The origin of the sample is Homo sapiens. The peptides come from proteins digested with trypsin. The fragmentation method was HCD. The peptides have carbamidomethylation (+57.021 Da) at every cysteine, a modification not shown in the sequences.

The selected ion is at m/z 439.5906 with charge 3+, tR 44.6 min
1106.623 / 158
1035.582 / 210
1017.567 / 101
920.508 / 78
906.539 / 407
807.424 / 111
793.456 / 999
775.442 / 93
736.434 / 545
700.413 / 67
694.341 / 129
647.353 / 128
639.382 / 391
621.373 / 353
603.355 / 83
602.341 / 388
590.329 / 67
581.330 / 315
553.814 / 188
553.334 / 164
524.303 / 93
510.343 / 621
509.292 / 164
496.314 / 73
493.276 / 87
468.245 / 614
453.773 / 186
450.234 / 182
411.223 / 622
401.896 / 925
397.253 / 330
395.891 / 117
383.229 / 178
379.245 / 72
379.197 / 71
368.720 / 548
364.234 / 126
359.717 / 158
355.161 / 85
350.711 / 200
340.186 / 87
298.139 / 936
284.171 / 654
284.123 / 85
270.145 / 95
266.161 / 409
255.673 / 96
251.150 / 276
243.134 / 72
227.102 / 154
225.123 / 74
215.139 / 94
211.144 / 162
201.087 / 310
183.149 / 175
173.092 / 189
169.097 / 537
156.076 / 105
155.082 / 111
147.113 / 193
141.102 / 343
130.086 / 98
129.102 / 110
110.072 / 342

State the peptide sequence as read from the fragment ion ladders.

Precursor: m/z 439.5906; charge: 3+; neutral mass: 1315.750 Da.

y series from the C-terminal end, starting value H2O + H+ (19.018):
y1 147.113: +128.095 = K
y2 284.171: +137.058 = H
y3 397.253: +113.082 = L/I
y4 510.343: +113.090 = L/I
y5 639.382: +129.039 = a mass that would fit E
y6 736.434: +97.052 = P
y7 793.456: +57.022 = G
y8 906.539: +113.083 = L/I
y9 1035.582: +129.043 = E
y10 1106.623: +71.041 = A
From the final y ion to the full peptide (MH+): 210.13 = a gap that could be L/I + P

b ions in order from the N-terminus, measured from a proton (1.007):
b2 211.144: +210.137 = a gap that could be L/I + P
b4 411.223: +200.079 = a gap that could be A + E
b5 524.303: +113.080 = L/I
b6 581.330: +57.027 = G
b8 807.424: +226.094 = a gap that could be E + P
b9 920.508: +113.084 = L/I
Mass difference, last b ion to MH+ minus H2O: 378.24 = a gap, left open

Partial sequence: <210.137>AELGP<129.039>LLHK. I and L are not distinguished.

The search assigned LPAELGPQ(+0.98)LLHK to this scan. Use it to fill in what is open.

210.137: LP, 210.137 by calculation
129.039: Q(+0.98), 129.043 by calculation
The whole peptide comes to 1315.750 Da, against 1315.750 measured.

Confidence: 99%
Annotated peaks: 147.113 -> y1 +K, 284.171 -> y2 +H, 397.253 -> y3 +L, 510.343 -> y4 +L, 255.673 -> y4²⁺, 639.382 -> y5 +Q(+0.98), 736.434 -> y6 +P, 368.720 -> y6²⁺, 793.456 -> y7 +G, 906.539 -> y8 +L, 453.773 -> y8²⁺, 1035.582 -> y9 +E, 1106.623 -> y10 +A, 553.814 -> y10²⁺, 602.341 -> y11²⁺ +P, 401.896 -> y11³⁺, 211.144 -> b2 +LP, 411.223 -> b4 +AE, 524.303 -> b5 +L, 581.330 -> b6 +G, 807.424 -> b8 +PQ(+0.98), 920.508 -> b9 +L, 129.102 -> y1-H2O, 130.086 -> y1-NH3, 266.161 -> y2-H2O, 379.245 -> y3-H2O, 1017.567 -> y9-H2O, 509.292 -> y9-H2O²⁺, 183.149 -> a2, 383.229 -> a4, 496.314 -> a5, 553.334 -> a6, 141.102 -> int PA-CO, 155.082 -> int GP, 169.097 -> int PA, 173.092 -> int AE-CO, 201.087 -> int AE, 215.139 -> int EL-CO, 225.123 -> int EL-H2O, 227.102 -> int PQ(+0.98), 243.134 -> int EL, 251.150 -> int LH, 284.123 -> int GPQ(+0.98), 298.139 -> int PAE, 340.186 -> int PQ(+0.98)L, 364.234 -> int LLH, 468.245 -> int PAELG, 493.276 -> int Q(+0.98)LLH, 590.329 -> int PQ(+0.98)LLH, 110.072 -> immonium H